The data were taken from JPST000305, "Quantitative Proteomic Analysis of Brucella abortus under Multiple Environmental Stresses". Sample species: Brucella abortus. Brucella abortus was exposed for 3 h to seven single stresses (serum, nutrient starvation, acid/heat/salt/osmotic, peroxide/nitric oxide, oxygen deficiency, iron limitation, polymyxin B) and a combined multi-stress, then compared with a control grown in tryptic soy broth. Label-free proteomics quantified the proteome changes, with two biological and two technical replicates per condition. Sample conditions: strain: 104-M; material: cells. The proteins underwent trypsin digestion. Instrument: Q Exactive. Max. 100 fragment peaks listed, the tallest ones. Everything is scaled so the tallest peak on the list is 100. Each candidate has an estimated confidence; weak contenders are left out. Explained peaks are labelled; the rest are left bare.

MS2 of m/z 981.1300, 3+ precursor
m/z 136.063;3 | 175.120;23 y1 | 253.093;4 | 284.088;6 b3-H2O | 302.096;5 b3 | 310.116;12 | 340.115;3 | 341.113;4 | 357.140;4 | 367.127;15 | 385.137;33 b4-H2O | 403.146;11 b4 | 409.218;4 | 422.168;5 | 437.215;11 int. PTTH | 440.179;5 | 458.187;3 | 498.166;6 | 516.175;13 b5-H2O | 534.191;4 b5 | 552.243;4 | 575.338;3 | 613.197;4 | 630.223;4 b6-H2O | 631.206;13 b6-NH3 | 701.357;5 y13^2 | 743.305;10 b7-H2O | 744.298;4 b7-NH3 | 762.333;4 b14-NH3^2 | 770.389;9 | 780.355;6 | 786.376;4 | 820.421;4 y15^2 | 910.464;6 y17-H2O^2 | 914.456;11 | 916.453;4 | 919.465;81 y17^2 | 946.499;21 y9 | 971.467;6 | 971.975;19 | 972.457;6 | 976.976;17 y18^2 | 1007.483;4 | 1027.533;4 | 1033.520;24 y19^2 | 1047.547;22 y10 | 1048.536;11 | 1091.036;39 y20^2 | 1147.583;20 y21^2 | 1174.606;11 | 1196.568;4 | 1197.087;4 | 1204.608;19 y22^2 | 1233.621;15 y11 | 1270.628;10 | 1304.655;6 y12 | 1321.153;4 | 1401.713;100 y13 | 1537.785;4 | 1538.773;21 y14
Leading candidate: EGDTMNLDIDPTTHPAWTGGSQTLLDR
Assignment confidence: confident, 99%
Alternative assignments: none
Mods: none | Formula: C124H193N35O46S | Calculated monoisotopic mass: 2940.3560 Da | Bonds covered: 16 of 26 | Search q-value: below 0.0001 | Taxon: Brucella abortus | Observed mass: 2940.368 Da